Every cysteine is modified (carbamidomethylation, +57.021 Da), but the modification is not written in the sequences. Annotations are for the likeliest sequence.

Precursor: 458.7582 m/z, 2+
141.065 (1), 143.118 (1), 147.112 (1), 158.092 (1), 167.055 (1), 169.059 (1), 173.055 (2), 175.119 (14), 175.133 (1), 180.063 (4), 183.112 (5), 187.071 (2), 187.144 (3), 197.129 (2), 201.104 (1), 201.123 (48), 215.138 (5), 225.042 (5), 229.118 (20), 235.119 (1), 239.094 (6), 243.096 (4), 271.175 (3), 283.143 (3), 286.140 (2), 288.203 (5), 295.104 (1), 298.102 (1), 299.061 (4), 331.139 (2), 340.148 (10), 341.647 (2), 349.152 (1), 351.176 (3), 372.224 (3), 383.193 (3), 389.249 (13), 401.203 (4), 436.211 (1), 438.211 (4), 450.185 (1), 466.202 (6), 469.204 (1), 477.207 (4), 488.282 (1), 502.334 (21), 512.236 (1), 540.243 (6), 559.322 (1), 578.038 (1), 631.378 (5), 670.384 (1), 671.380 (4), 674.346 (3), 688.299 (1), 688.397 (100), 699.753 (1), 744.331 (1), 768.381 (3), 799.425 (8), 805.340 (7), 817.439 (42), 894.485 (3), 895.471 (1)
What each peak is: 175.119: y1 | 288.203: y2 | 389.249: y3 | 502.334: y4 | 631.378: y5 | 688.397: y6 | 817.439: y7 | 229.118: b2 | 286.140: b3 | 158.092: y1-17 | 271.175: y2-17 | 372.224: y3-17 | 670.384: y6-18 | 799.425: y7-18 | 201.123: a2 | 169.059: internal EG-18 | 187.071: internal EG | 187.144: internal LT-28 | 197.129: internal LT-18 | 215.138: internal LT | 401.203: internal GELT
Best match: VEGELTIR
Estimated confidence: 99%
PTMs: none
Chemical formula: C39H69N11O14
Theoretical neutral mass: 915.5025 Da
Mass error: -0.8 ppm
Observed mass: 915.502 Da
Residues the ladder does not order: none

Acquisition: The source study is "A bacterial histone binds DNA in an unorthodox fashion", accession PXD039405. Sample conditions: organism: Bdellovibrio bacteriovorus; material: cells; extract: whole cell extract; method: Q Exactive, HCD, 120 min gradient. Peptides were produced with trypsin as the protease. Dissociation method: HCD.